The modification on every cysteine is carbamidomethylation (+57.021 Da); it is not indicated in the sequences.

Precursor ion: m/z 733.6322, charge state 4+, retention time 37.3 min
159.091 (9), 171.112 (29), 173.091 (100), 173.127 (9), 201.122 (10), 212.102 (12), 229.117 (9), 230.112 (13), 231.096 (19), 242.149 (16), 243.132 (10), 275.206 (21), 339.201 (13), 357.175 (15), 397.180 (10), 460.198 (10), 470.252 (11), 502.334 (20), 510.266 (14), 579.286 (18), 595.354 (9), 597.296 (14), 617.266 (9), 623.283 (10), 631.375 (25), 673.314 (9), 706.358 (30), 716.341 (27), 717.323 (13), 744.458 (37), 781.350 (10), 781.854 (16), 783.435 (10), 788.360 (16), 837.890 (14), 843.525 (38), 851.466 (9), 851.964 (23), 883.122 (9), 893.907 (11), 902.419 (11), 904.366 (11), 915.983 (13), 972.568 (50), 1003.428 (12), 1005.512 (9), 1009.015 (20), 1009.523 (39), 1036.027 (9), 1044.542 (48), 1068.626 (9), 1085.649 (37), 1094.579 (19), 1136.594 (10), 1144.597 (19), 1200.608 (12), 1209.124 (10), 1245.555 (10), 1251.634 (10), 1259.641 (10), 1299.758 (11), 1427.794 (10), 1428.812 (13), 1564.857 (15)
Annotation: 275.206 [y2 +KK], 502.334 [y4 +NL], 631.375 [y5 +E], 744.458 [y6 +I], 843.525 [y7 +V], 972.568 [y8 +E], 1085.649 [y9 +L], 1427.794 [y12 +ENV], 1564.857 [y13 +H], 851.466 [y14 2+ +H], 915.983 [y15 2+ +E], 1009.015 [y16 2+ +W], 1044.542 [y17 2+ +A], 1144.597 [y19 2+ +TV], 1209.124 [y20 2+ +E], 1259.641 [y21 2+ +T], 173.091 [b2 +TA], 1068.626 [y9-NH3], 1036.027 [y17-NH3 2+], 1200.608 [y20-NH3 2+], 171.112 [internal LG], 173.127 [internal TV-CO], 201.122 [internal TV], 212.102 [internal GAT-H2O], 229.117 [internal EV], 230.112 [internal GAT], 231.096 [internal TE], 242.149 [internal ALG], 243.132 [internal LE], 357.175 [internal IEN], 159.091 [immonium W], 1009.523 [y16 2+ 13C]
Proposed peptide: TALGATETVAWEHHENVLEVIENLKK [high]
Modifications: none; Calculated mass: 2930.5138 Da; Error: -4.8 ppm; Share of listed intensity explained: 62%; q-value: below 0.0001; Source protein: tRNA/rRNA methyltransferase (SpoU) (Fjoh_1721, A5FJ61); Protein positions: 70-95; Species: Flavobacterium johnsoniae; Neutral mass: 2930.500 Da; Order not shown by the fragments: T1-A2, L3-A5, T8-V9, E15-V17, N23-L24

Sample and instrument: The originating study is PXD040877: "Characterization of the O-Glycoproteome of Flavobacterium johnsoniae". The sample comes from Flavobacterium johnsoniae UW101. Conditions of this sample: strain: UW101; material: soluble fraction; extract: SDS-PAGE gel bands, trypsin digest. The digesting enzyme was trypsin. The instrument was Orbitrap Fusion Lumos.